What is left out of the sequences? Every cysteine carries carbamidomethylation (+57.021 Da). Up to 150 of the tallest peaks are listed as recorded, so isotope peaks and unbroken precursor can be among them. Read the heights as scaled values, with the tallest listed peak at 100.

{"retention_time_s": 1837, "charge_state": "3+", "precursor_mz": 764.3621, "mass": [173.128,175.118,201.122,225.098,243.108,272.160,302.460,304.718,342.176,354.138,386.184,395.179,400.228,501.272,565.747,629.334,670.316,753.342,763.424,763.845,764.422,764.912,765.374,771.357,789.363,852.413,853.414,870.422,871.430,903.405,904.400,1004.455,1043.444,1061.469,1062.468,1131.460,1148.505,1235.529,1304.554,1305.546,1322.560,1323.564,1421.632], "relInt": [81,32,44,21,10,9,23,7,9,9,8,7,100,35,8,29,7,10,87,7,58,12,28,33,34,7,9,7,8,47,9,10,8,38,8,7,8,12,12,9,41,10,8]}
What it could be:
* SIAEQNQVVSSSGTNCQTPQR | confident, 99%
Chemical formula: C90H151N31O37S
Monoisotopic mass: 2290.0608 Da
Explained intensity: 69%
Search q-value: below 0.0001
Residues whose order the peaks leave open: S1-I2, E4-Q7, P19-Q20
Interpreted peaks: 173.128 (a(2)); 175.118 (y(1)); 201.122 (b(2)); 243.108 (internal QN); 272.160 (b(3)); 342.176 (internal NQV); 386.184 (y(6)-H2O 2+); 395.179 (y(6) 2+); 400.228 (y(3)); 501.272 (y(4)); 565.747 (y(10)-H2O 2+); 629.334 (y(5)); 753.342 (b(7)-H2O); 771.357 (b(7)); 789.363 (y(6)); 852.413 (b(8)-H2O); 870.422 (b(8)); 903.405 (y(7)); 1004.455 (y(8)); 1061.469 (y(9)); 1062.468 (y(9) isotope); 1148.505 (y(10)); 1235.529 (y(11)); 1304.554 (y(12)-H2O); 1305.546 (y(12)-H2O isotope); 1322.560 (y(12)); 1323.564 (y(12) isotope); 1421.632 (y(13))

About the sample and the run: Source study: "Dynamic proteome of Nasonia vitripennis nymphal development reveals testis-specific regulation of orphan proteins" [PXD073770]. Sample: Nasonia vitripennis. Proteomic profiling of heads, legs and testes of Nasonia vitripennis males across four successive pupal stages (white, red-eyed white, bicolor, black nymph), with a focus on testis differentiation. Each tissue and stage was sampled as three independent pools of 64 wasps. Digestion protease: trypsin. Which instrument? Q Exactive HF.